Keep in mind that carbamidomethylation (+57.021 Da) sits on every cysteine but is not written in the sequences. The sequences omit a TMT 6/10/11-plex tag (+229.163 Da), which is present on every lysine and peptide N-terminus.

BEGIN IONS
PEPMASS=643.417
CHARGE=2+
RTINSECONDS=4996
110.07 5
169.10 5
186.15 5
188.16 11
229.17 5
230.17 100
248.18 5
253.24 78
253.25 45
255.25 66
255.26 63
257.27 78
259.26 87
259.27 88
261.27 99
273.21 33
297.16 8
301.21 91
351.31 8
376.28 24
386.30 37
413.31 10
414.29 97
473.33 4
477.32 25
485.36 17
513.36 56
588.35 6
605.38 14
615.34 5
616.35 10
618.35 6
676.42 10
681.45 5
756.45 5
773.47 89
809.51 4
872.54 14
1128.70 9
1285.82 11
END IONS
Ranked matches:
- AIVPAQTK (99%)
Modified residues: only the fixed ones | Explained intensity: 48% | Cleavages seen: 7 of 7 | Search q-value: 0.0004 | From protein: hydroxymethylglutaryl-CoA lyase (MGAL_10B027585, A0A8B6HQJ2) | Species: Mytilus galloprovincialis | Measured neutral mass: 1284.819 Da | Stretches of unproven order: none
Peaks accounted for: whole tag (230.17), a1 (273.21), int(PAQ) (297.16), b1 (301.21), y1 (376.28), a2 (386.30), b2 (414.29), y2 (477.32), a3 (485.36), b3 (513.36), y3-NH3 (588.35), y3 (605.38), y4 (676.42), b5 (681.45), y5-NH3 (756.45), y5 (773.47), b6 (809.51), y6 (872.54), precursor (1285.82)

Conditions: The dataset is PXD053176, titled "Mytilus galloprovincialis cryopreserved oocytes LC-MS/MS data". Species of origin: Mytilus galloprovincialis. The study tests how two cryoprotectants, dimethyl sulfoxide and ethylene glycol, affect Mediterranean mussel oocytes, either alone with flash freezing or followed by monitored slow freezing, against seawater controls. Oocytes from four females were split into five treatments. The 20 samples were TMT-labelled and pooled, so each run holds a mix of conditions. The sample: material: oocytes; multiplexed conditions: seawater control, DMSO 1.5 M, ethylene glycol 1.5 M, each cryoprotectant with flash freezing or monitored slow freezing; fraction: 6. Protein digestion was performed with trypsin. Source instrument: LTQ Orbitrap Elite.